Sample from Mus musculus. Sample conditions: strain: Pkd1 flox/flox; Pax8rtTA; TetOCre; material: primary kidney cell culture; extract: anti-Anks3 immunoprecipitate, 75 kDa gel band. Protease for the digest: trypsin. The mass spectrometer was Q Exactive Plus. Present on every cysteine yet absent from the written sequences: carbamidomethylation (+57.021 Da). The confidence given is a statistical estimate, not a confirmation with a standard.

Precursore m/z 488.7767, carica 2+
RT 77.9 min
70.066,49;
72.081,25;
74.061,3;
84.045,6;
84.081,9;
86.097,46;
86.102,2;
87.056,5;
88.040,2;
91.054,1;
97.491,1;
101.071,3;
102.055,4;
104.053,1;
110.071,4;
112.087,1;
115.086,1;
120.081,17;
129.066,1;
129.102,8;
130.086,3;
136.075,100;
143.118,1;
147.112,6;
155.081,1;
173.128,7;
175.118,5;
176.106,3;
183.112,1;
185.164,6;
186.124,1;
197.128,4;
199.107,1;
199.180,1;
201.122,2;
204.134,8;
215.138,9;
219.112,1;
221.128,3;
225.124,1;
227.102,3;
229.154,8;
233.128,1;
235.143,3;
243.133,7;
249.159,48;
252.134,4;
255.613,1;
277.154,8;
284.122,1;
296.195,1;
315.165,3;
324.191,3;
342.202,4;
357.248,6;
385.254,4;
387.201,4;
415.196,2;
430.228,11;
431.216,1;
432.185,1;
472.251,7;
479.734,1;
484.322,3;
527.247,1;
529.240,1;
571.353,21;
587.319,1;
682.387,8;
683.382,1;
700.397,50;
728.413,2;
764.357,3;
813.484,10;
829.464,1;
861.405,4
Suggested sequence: YLESVRPL
Estimated probability: 99%
PTMs: none | Elemental formula: C45H73N11O13 | Monoisotopic mass: 975.5389 Da | Bonds covered: 6 of 7 | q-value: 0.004 | Protein match: Carnitine O-palmitoyltransferase 1, liver isoform (Cpt1a, P97742) | Protein's organism: Mus musculus | Cleavage: one end was not made by the enzyme | Order taken from the database: P7-L8
Ion assignments: 70.066 imm(P) | 72.081 imm(V) | 84.045 imm(E-H2O) | 86.097 imm(L/I) | 102.055 imm(E) | 112.087 imm(R-NH3) | 136.075 imm(Y) | 215.138 internal LE-CO | 225.124 internal LE-H2O | 229.154 y2 | 243.133 internal LE | 249.159 a2 | 277.154 b2 | 385.254 y3 | 472.251 internal ESVR | 484.322 y4 | 571.353 y5 | 682.387 y6-H2O | 700.397 y6 | 813.484 y7